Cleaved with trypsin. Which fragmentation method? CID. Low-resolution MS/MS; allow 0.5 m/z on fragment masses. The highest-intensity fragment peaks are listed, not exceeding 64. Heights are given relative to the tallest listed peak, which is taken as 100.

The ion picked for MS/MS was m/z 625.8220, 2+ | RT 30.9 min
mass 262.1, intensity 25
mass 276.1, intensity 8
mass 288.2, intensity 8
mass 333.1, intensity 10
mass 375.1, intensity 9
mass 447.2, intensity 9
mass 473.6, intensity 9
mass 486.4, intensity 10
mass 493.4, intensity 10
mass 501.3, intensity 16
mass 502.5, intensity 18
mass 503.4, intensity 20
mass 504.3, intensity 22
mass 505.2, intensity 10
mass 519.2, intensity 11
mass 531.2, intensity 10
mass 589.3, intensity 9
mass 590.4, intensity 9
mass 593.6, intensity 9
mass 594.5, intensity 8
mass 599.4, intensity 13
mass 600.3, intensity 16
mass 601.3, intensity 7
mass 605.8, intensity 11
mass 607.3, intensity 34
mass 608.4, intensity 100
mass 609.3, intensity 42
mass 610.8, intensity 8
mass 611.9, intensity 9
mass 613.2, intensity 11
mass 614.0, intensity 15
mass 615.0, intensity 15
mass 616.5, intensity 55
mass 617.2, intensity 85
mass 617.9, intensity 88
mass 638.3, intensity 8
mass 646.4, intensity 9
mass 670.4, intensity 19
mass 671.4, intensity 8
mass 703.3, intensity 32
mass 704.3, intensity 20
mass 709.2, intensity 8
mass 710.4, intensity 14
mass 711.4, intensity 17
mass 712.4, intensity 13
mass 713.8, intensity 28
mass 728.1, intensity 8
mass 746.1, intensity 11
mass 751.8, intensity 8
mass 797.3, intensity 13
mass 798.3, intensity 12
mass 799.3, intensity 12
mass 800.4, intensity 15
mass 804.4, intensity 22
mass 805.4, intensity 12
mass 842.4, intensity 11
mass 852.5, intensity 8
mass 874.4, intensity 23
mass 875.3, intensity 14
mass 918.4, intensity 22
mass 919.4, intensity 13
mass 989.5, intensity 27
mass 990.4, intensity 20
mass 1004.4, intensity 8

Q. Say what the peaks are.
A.
| m/z | ion |
|---|---|
| 262.1 | b2 |
| 276.1 | y2 |
| 333.1 | b3 |
| 375.1 | y3 |
| 447.2 | b4 |
| 531.2 | b5-NH3 |
| 589.3 | y5 |
| 617.2 | precursor-H2O++ |
| 646.4 | y6 |
| 703.3 | y7 |
| 804.4 | y8 |
| 805.4 | y8 iso1 |
| 918.4 | y9 |
| 919.4 | y9 iso1 |
| 989.5 | y10 |
| 990.4 | y10 iso1 |

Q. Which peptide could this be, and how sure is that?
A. FNANTGGTLVEK
Est. probability: 99%
Competing matches: none

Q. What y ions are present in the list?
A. y2, y3, y5, y6, y7, y8, y9 and y10.

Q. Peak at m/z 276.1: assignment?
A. m/z 276.1 is due to y2, that is, the last 2 residues (EK), charge 1+.

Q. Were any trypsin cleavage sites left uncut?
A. None present.

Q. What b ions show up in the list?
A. b2, b3 and b4.